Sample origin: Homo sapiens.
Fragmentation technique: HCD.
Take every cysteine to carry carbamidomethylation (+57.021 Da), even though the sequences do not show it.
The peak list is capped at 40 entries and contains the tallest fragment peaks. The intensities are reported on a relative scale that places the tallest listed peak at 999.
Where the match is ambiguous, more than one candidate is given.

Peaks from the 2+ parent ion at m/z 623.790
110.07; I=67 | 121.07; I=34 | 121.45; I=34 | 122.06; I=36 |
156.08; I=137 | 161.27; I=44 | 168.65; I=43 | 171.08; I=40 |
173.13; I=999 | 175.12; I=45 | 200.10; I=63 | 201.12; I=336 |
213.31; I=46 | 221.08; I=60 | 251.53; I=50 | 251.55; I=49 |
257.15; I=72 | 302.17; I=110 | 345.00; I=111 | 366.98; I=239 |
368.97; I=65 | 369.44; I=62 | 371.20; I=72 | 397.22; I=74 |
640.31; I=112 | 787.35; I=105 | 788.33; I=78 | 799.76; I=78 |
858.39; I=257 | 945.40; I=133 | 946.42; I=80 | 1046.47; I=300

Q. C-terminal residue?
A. Histidine, H.

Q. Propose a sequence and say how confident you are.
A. SITSAM(+15.99)NELQH
Posterior probability: 99%

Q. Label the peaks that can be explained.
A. 156.08 -> y_1, 397.22 -> y_3, 640.31 -> y_5, 787.35 -> y_6, 858.39 -> y_7, 1046.47 -> y_9, 201.12 -> b_2, 302.17 -> b_3, 371.20 -> b_4-H2O, 946.42 -> b_9-NH3, 173.13 -> a_2, 110.07 -> imm. H

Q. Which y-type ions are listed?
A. y1, y3, y5, y6, y7 and y9.

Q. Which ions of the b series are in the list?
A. b2 and b3.